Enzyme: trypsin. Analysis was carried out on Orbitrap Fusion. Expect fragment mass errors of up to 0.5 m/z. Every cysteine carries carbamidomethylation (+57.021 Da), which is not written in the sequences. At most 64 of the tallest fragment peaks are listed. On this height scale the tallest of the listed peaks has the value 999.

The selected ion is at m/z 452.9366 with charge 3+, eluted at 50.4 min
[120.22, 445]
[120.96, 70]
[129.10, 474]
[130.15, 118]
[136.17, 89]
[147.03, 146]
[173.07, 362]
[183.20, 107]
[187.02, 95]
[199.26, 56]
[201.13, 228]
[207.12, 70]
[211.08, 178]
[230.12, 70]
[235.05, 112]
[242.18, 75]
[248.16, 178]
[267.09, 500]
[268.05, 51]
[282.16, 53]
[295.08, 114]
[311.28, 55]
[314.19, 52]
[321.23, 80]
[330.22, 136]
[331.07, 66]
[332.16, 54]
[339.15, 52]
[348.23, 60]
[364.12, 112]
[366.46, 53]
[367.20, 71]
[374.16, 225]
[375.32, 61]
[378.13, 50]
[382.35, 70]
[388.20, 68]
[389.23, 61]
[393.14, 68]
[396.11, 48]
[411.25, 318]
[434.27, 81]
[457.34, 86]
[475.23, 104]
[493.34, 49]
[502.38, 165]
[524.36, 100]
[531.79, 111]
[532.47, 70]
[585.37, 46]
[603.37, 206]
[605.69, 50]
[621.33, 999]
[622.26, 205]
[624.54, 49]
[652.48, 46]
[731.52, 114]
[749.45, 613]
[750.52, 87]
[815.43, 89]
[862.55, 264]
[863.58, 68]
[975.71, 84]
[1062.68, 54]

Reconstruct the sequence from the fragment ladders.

Neutral mass 1355.788 Da (precursor m/z 452.9366, 3+).

Reading the y ions from the C-terminus, with water plus a proton (19.018) as the start:
y1 147.03: +128.01 = K/Q
y2 248.16: +101.13 = T
y3 411.25: +163.09 = Y
y4 524.36: +113.11 = L/I
y5 621.33: +96.97 = P
y6 749.45: +128.12 = K/Q
y7 862.55: +113.10 = L/I
y8 975.71: +113.16 = L/I
y9 1062.68: +86.97 = S
How far from the last y ion to MH+? 294.12 = a gap that may be F + F, or F + M(+15.99), or M + Y, or M(+15.99) + M(+15.99) (this step gives no order)

Partial sequence: (294.12 Da)SLL(K/Q)PLYT(K/Q). Any L could be I.

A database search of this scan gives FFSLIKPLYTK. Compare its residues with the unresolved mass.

Gap 294.12 -> FF (294.137)
Calculated mass 1355.785 Da; observed 1355.788 Da.

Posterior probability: 99%
Ions assigned:
m/z 147.03: y1 +K
m/z 248.16: y2 +T
m/z 411.25: y3 +Y
m/z 524.36: y4 +L
m/z 621.33: y5 +P
m/z 311.28: y5++
m/z 749.45: y6 +K
m/z 862.55: y7 +I
m/z 975.71: y8 +L
m/z 1062.68: y9 +S
m/z 531.79: y9++
m/z 295.08: b2 +FF
m/z 129.10: y1-H2O
m/z 230.12: y2-H2O
m/z 393.14: y3-H2O
m/z 603.37: y5-H2O
m/z 364.12: b3-H2O
m/z 267.09: a2
m/z 120.22: Imm-F
m/z 136.17: Imm-Y
m/z 622.26: y5 iso1
m/z 750.52: y6 iso1
m/z 863.58: y7 iso1